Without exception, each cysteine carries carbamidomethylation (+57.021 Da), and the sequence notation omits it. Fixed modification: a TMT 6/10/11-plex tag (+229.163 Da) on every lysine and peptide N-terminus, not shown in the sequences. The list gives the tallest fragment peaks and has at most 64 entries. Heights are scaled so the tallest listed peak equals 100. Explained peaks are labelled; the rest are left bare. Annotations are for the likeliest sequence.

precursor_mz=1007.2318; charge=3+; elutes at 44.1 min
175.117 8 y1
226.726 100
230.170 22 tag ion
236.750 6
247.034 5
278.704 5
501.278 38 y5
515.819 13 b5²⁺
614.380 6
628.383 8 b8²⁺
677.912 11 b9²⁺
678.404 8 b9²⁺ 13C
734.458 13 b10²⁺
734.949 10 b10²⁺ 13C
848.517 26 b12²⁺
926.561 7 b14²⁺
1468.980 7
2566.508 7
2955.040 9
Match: GSWIKPGAVLIDVGINPVEDPSAAR, probability 90%
Theoretical neutral mass: 3018.6908 Da; Intensity explained: 53%

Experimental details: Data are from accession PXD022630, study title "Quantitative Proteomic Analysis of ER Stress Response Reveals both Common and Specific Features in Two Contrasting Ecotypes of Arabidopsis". Organism(s): Arabidopsis thaliana. Experimental condition: material: whole seedlings. Protein digestion was performed with trypsin. Spectra from Q Exactive, fragmentation method HCD.